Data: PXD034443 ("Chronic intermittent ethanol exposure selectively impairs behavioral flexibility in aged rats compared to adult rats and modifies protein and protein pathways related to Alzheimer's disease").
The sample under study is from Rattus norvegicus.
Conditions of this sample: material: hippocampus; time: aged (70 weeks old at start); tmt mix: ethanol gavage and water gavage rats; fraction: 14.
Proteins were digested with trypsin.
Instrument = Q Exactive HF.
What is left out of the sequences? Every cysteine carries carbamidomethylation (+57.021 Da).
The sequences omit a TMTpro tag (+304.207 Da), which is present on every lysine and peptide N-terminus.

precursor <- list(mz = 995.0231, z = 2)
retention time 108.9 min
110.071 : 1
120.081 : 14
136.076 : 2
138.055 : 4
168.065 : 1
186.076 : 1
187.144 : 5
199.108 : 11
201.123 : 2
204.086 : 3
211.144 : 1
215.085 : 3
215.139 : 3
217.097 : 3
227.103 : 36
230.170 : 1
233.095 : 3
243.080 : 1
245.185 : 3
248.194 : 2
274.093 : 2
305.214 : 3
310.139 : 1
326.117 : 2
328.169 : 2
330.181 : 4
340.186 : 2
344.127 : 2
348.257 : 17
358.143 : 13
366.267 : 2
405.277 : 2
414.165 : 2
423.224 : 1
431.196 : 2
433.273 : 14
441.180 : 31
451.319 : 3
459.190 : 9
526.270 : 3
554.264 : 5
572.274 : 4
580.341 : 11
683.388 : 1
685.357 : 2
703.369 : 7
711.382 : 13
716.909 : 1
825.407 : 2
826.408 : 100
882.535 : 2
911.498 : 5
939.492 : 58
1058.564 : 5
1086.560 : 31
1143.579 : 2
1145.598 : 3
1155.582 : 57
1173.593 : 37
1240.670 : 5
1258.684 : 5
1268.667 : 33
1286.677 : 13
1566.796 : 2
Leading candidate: QFMDIFSLPEMTLL
Match probability: 0.99
Other candidates: none close
PTMs: only the fixed ones | Precursor mass error: -0.4 ppm | Intensity explained: 82% | Backbone bonds with an ion: 9 of 13 | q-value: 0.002 | From protein: 5'-nucleotidase domain containing 3 (Nt5dc3, D3ZAI6) | Species: Rattus norvegicus | Measured neutral mass: 1988.032 Da | Cleavage: one end was not made by the enzyme | Residues whose order the peaks leave open: P9-T12
Assigned peaks:
110.071 : 1 "?"
120.081 : 14 "immonium F"
136.076 : 2 "?"
138.055 : 4 "?"
168.065 : 1 "?"
186.076 : 1 "?"
187.144 : 5 "int TL-CO"
199.108 : 11 "int PE-CO"
201.123 : 2 "int SL"
204.086 : 3 "?"
211.144 : 1 "int LP"
215.085 : 3 "int MT-H2O"
215.139 : 3 "int TL"
217.097 : 3 "?"
227.103 : 36 "int PE"
230.170 : 1 "?"
233.095 : 3 "int MT"
243.080 : 1 "?"
245.185 : 3 "y2"
248.194 : 2 "?"
274.093 : 2 "?"
305.214 : 3 "intact tag"
310.139 : 1 "?"
326.117 : 2 "?"
328.169 : 2 "?"
330.181 : 4 "?"
340.186 : 2 "int LPE"
344.127 : 2 "?"
348.257 : 17 "?"
358.143 : 13 "int PEM"
366.267 : 2 "?"
405.277 : 2 "a1"
414.165 : 2 "?"
423.224 : 1 "?"
431.196 : 2 "?"
433.273 : 14 "b1"
441.180 : 31 "?"
451.319 : 3 "?"
459.190 : 9 "int PEMT"
526.270 : 3 "?"
554.264 : 5 "?"
572.274 : 4 "int PEMTL"
580.341 : 11 "b2"
683.388 : 1 "a3"
685.357 : 2 "y6-H2O"
703.369 : 7 "y6"
711.382 : 13 "b3"
716.909 : 1 "?"
825.407 : 2 "?"
826.408 : 100 "b4"
882.535 : 2 "?"
911.498 : 5 "a5"
939.492 : 58 "b5"
1058.564 : 5 "a6"
1086.560 : 31 "b6"
1143.579 : 2 "?"
1145.598 : 3 "a7"
1155.582 : 57 "b7-H2O"
1173.593 : 37 "b7"
1240.670 : 5 "?"
1258.684 : 5 "a8"
1268.667 : 33 "b8-H2O"
1286.677 : 13 "b8"
1566.796 : 2 "?"